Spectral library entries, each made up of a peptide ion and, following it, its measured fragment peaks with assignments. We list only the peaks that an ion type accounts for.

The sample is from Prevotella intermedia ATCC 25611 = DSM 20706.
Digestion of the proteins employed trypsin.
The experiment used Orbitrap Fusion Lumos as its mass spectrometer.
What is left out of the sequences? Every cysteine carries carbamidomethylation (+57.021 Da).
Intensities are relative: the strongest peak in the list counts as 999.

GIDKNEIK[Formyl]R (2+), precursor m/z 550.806
84.081 221 K-NH3 immonium
86.097 259 L/I immonium
143.119 759 a2
158.094 41 y1-NH3
171.114 263 b2
175.120 254 y1
201.125 39 internal-ID-CO
229.120 55 internal-ID
244.131 268 internal-DK
286.142 49 b3
331.212 117 y2
399.731 90 y6-NH3^2+
408.244 281 y6^2+
444.297 204 y3
456.753 41 y7-H2O^2+
457.246 68 y7-NH3^2+
465.758 404 y7^2+
522.300 58 y8^2+
528.284 60 b5
541.810 79 prec-H2O^2+
542.300 215 prec-NH3^2+
573.339 322 y4
670.359 69 y5-NH3
687.385 999 y5
798.458 40 y6-NH3
815.481 233 y6
913.485 50 y7-NH3
930.509 545 y7
ID confidence: good